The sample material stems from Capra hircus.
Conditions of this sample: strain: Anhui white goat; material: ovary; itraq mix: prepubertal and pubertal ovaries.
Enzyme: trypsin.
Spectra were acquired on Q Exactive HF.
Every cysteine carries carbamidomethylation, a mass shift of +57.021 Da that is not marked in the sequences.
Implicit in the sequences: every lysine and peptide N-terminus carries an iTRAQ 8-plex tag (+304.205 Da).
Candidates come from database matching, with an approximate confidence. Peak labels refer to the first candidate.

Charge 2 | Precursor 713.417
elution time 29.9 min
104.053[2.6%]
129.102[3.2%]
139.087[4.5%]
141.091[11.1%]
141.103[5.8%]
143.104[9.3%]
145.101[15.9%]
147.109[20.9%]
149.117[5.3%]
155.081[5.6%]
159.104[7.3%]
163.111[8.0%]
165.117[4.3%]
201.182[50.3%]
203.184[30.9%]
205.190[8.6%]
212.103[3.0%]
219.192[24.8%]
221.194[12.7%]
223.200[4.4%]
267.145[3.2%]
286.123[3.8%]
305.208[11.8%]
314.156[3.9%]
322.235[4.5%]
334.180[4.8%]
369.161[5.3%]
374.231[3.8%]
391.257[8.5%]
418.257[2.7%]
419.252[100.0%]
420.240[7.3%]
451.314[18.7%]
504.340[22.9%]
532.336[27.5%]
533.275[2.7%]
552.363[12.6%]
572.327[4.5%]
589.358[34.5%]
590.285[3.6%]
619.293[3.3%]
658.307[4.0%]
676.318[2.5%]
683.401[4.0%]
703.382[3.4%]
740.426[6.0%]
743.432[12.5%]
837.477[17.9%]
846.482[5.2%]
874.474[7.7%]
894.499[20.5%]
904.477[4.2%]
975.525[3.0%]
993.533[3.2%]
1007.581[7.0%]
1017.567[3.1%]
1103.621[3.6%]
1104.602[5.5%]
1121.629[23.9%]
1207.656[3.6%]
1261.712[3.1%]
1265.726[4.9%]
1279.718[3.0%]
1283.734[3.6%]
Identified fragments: 451.314 (y(1) +K) | 552.363 (y(2) +T) | 683.401 (y(3) +M) | 740.426 (y(4) +G) | 837.477 (y(5) +P) | 894.499 (y(6) +G) | 1007.581 (y(7) +L) | 419.252 (b(1) +N) | 532.336 (b(2) +L) | 589.358 (b(3) +G) | 743.432 (b(5) +PG) | 874.474 (b(6) +M) | 975.525 (b(7) +T) | 572.327 (b(3)-NH3) | 391.257 (a(1)) | 504.340 (a(2)) | 846.482 (a(6)) | 155.081 (int(GP)) | 212.103 (int(GPG)) | 286.123 (int(PGM)) | 104.053 (M immonium) | 305.208 (cleaved tag)
Top candidate: NLGPGMTK
Conf.: 99%
Alternatives: none close
Mods: only the fixed ones; Theoretical neutral mass: 1424.8271 Da; Cleavages seen: 7 of 7; Measured neutral mass: 1424.819 Da; Residues the ladder does not order: none